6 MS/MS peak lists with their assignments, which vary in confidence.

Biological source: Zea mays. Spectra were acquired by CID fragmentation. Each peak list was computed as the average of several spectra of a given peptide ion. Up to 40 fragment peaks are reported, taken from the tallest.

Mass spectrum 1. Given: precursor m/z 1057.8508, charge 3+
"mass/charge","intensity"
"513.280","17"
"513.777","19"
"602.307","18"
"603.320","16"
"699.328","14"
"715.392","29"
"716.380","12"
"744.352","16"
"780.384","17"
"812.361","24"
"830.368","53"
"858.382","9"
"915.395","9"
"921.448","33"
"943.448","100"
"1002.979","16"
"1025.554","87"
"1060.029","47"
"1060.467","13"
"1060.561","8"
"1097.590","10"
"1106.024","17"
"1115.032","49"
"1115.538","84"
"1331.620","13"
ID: AIYYTSMLPQYPSAVN[Deamidated]GMSAPGGVLGTEPAK, possible, 60%
Explained peaks: 513.28 y11^2+, 513.78 y11^2+ isotope, 602.31 y6, 699.33 b6, 715.39 y7, 812.36 b7-H2O, 830.37 b7, 943.45 b8, 1025.55 y11, 1106.02 y23-H2O^2+, 1115.03 y23^2+, 1115.54 y23^2+ isotope, 1331.62 b11

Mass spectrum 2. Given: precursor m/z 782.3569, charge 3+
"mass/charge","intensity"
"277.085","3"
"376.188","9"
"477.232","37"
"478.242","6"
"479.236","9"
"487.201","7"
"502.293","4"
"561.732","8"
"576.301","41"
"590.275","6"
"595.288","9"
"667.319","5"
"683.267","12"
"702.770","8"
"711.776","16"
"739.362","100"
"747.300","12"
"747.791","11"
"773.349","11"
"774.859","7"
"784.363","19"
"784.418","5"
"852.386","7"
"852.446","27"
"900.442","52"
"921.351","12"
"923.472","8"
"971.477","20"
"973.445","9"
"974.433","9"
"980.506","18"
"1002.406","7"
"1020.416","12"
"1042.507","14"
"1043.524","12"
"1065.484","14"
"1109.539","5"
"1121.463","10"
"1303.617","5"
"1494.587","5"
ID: ATGEQSAEM[Oxidation]VTDEGAIYVTSNR, confident, 99%
Elemental formula: C95H153N27O40S | Theoretical neutral mass: 2344.0489 Da | Intensity explained: 51% | Order not shown by the fragments: A1-Q5, S6-M9, S20-R22
Explained peaks: 277.09 int(EM[Oxidation]), 376.19 y3, 477.23 y4, 478.24 y4 isotope, 487.20 b5, 576.30 y5, 739.36 y6, 852.45 y7, 921.35 b9, 923.47 y8, 980.51 y9, 1002.41 b10-H2O, 1020.42 b10, 1109.54 y10, 1121.46 b11

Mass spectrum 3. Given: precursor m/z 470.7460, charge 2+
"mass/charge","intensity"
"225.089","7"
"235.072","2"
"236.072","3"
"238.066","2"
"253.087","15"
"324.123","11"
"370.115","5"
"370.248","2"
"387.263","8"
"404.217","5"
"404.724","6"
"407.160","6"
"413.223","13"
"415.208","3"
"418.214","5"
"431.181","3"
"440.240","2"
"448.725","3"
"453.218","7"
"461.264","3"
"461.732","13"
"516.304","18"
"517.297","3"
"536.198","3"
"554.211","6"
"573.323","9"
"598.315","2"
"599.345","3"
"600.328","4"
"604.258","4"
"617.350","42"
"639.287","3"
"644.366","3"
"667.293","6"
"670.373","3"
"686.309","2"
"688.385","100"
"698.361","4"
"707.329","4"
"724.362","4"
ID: DHATEIVR, confident, 99%
Elemental formula: C39H65N13O14 | Theoretical neutral mass: 939.4774 Da | Intensity explained: 74% | Order not shown by the fragments: V7-R8
Explained peaks: 253.09 b2, 324.12 b3, 387.26 y3, 404.22 y7-H2O^2+, 407.16 b4-H2O, 413.22 y7^2+, 415.21 int(ATEI), 461.73 prec-H2O^2+, 516.30 y4, 536.20 b5-H2O, 554.21 b5, 599.35 y5-H2O, 600.33 y5-NH3, 617.35 y5, 667.29 b6, 670.37 y6-H2O, 688.39 y6

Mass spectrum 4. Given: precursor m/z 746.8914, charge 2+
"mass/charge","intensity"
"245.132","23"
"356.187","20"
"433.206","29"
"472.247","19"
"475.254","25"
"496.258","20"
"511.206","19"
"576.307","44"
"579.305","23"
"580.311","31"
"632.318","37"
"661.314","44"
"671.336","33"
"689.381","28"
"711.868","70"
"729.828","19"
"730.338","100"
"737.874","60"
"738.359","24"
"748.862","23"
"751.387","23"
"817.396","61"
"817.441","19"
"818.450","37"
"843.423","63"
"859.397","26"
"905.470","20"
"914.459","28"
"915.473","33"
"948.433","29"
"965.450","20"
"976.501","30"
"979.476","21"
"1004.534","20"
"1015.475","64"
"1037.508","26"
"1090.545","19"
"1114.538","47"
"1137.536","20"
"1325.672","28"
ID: APPEALATAGPNIDR, probable, 90%
Elemental formula: C64H105N19O22 | Theoretical neutral mass: 1491.7682 Da | Intensity explained: 28% | Order not shown by the fragments: A1-L6, G10-P11, I13-R15
Explained peaks: 579.31 b6, 632.32 b7-H2O, 671.34 y6, 737.87 prec-H2O^2+, 738.36 prec-NH3^2+, 751.39 b8, 843.42 y8, 914.46 y9, 915.47 y9 isotope, 976.50 b11, 1090.55 b12

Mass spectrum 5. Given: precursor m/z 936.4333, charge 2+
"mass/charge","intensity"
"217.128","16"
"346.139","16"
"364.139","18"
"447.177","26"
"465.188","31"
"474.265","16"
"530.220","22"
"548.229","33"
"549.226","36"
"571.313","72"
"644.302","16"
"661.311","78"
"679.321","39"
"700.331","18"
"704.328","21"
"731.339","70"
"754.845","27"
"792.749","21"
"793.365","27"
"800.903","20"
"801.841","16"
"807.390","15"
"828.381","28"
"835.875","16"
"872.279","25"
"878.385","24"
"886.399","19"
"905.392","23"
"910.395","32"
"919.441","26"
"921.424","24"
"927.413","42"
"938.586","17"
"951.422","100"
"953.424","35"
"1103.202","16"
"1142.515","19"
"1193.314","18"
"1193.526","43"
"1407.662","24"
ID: DTFTTINQGYC[Carbamidomethyl]PGLER, confident, 99%
Elemental formula: C80H122N22O28S | Theoretical neutral mass: 1870.8520 Da | Intensity explained: 62% | Order not shown by the fragments: D1-T2, T5-I6, G9-Y10, G13-R16
Explained peaks: 346.14 b3-H2O, 364.14 b3, 447.18 b4-H2O, 465.19 b4, 474.27 y4, 548.23 b5-H2O, 571.31 y5, 661.31 b6-H2O, 679.32 b6, 704.33 y12^2+, 731.34 y6, 754.85 y13^2+, 793.37 b7, 828.38 y14^2+, 921.42 b8, 927.41 prec-H2O^2+, 951.42 y8, 1193.53 y10, 1407.66 y12

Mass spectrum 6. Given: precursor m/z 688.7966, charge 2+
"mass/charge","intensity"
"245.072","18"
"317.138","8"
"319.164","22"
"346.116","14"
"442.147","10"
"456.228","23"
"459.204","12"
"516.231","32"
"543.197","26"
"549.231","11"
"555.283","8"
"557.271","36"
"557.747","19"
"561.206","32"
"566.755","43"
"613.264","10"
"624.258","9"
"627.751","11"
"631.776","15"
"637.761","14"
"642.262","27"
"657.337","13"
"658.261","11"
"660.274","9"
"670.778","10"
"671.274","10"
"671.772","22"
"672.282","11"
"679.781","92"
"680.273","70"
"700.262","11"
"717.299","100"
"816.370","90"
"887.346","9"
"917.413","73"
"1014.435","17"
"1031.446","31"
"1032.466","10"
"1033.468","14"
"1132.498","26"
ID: DETNTVC[Carbamidomethyl]THGSR, confident, 99%
Elemental formula: C52H85N19O23S | Theoretical neutral mass: 1375.5786 Da | Intensity explained: 82% | Order not shown by the fragments: D1-E2, G10-R12
Explained peaks: 245.07 b2, 317.14 int(TNT), 319.16 y3, 346.12 b3, 442.15 b4-H2O, 456.23 y4, 459.20 y8^2+, 516.23 y9^2+, 543.20 b5-H2O, 557.27 y5, 557.75 y10-H2O^2+, 561.21 b5, 566.76 y10^2+, 642.26 b6-H2O, 660.27 b6, 679.78 prec-H2O^2+, 680.27 prec-NH3^2+, 717.30 y6, 816.37 y7, 917.41 y8, 1014.44 y9-NH3, 1031.45 y9, 1032.47 y9 isotope, 1132.50 y10